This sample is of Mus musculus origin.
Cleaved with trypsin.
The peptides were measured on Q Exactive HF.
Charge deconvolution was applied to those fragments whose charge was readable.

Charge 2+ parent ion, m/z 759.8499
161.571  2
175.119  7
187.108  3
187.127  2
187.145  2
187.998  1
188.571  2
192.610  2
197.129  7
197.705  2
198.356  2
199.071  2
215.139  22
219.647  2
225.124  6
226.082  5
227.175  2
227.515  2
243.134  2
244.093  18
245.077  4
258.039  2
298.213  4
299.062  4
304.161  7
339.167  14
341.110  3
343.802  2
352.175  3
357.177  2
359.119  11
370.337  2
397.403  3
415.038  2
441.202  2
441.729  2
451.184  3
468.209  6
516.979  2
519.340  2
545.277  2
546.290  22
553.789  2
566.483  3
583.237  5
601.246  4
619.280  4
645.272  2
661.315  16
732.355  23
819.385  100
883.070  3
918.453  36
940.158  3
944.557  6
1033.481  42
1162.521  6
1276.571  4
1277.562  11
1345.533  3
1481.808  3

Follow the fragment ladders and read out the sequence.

Precursor (2+) at m/z 759.8499: neutral mass 1517.685 Da.

y series, C-terminal residue first, counted from water plus a proton (19.018):
y1 175.119: +156.101 = R
y2 304.161: +129.042 = E
y4 546.290: +242.129 = maybe E + L/I, or K + N; order not shown
y5 661.315: +115.025 = D
y6 732.355: +71.040 = A
y7 819.385: +87.030 = S
y8 918.453: +99.068 = V
y9 1033.481: +115.028 = D
y10 1162.521: +129.040 = E
y11 1276.571: +114.050 = N
Gap between the last y ion and the whole peptide (MH+): 242.12 = maybe E + L/I, or K + N; order not shown

The b ladder begins at 1.007 (a proton) and is read from the N-terminus:
b2 243.134: +242.127 = maybe E + L/I, or K + N; order not shown
b3 357.177: +114.043 = N
b5 601.246: +244.069 = maybe D + E, or M(+15.99) + P; order not shown

Sequence with mass gaps: (242.127 Da)NEDVSAD(242.129 Da)ER.

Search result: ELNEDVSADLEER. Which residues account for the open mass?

Gap 242.127 -> EL (242.127)
Gap 242.129 -> LE (242.127)
Total: 1517.685 Da calculated, 1517.685 Da from the precursor.

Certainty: 0.99
Peak labels:
175.119,y1
187.108,int. VS
215.139,a2
225.124,b2-H2O
226.082,int. NE-H2O
243.134,b2
244.093,int. NE
245.077,int. ED
304.161,y2
339.167,b3-H2O
341.110,int. NED-H2O
357.177,b3
359.119,int. NED
468.209,b4-H2O
546.290,y4
583.237,b5-H2O
601.246,b5
661.315,y5
732.355,y6
819.385,y7
918.453,y8
1033.481,y9
1162.521,y10
1276.571,y11